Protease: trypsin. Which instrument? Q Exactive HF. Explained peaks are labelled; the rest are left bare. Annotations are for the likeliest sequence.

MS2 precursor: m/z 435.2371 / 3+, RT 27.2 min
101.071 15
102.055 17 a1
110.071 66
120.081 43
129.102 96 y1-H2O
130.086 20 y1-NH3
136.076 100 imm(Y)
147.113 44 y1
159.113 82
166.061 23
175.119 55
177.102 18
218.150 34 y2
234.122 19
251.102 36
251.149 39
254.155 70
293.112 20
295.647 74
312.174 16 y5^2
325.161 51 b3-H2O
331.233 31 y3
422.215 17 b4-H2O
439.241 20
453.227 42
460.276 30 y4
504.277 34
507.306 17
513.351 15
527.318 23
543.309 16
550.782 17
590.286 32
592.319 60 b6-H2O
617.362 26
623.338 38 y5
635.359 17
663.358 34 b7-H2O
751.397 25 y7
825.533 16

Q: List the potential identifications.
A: EGRPIGAYELAK
P(correct): 99%

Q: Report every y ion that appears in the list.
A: y1, y2, y3, y4, y5 and y7.

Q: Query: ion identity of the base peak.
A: At m/z 136.076 the ion is imm(Y), which denotes the immonium ion of tyrosine.

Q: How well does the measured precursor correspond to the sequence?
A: Calculation gives m/z 435.2383, hence an error of -2.9 ppm.

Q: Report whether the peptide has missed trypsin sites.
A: Count: 0.